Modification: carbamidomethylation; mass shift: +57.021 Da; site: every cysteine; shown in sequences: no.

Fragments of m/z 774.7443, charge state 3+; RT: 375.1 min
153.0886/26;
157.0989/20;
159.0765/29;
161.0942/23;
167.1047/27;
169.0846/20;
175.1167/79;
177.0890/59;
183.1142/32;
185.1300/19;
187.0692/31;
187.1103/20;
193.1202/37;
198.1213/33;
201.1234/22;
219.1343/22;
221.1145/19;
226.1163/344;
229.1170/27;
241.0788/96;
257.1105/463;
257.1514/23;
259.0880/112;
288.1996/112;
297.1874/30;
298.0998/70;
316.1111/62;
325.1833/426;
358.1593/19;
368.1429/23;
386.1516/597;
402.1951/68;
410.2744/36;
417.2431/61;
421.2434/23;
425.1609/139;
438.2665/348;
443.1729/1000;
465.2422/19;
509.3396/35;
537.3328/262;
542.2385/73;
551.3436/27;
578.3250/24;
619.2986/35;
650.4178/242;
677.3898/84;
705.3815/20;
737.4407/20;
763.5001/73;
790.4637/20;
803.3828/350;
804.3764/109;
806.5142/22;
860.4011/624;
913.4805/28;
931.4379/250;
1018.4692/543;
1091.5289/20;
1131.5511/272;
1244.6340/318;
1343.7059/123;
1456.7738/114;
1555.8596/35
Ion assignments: 175.1167 -> y1; 288.1996 -> y2; 417.2431 -> y3; 619.2986 -> y5; 803.3828 -> y7; 402.1951 -> y7 2+; 860.4011 -> y8; 931.4379 -> y9; 1018.4692 -> y10; 1131.5511 -> y11; 1244.6340 -> y12; 1343.7059 -> y13; 1456.7738 -> y14; 1555.8596 -> y15; 257.1105 -> b2; 386.1516 -> b3; 443.1729 -> b4; 542.2385 -> b5; 368.1429 -> b3-H2O; 425.1609 -> b4-H2O; 229.1170 -> a2; 358.1593 -> a3; 159.0765 -> SA internal; 187.0692 -> EG internal; 198.1213 -> PQ-CO internal; 226.1163 -> PQ internal; 241.0788 -> EE-H2O internal; 259.0880 -> EE internal; 298.0998 -> EEG-H2O internal; 316.1111 -> EEG internal; 325.1833 -> VPQ internal; 438.2665 -> PQVL internal; 537.3328 -> PQVLV internal; 650.4178 -> PQVLVL internal
Putative peptide: [+27.9949]-VEEGVPQVLVLISAGPSSDEIR - 0.90
Modified residues: formylation on the N-terminus | Formula: C101H168N26O36 | Bonds covered: 17 of 21 | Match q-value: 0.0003 | Protein match: Collagen alpha-3(VI) chain (COL6A3, P12111) | Order taken from the database: V1-E2, P6-Q7, P16-S17, S18-D19

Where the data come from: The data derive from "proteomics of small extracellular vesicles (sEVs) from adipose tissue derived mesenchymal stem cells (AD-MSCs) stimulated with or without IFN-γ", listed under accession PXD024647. Organism: Homo sapiens. Conditions of this sample: strain: adipose tissue-derived mesenchymal stem cells (passage 4); material: small extracellular vesicles from culture supernatant; treatment: interferon gamma pre-conditioning; medium: serum-free advanced DMEM with GlutaMAX; time: 48 h conditioning; extract: ultracentrifugation-enriched small extracellular vesicles, tryptic digest. The sample was digested using trypsin. The mass spectrometer used for acquisition was Q Exactive HF.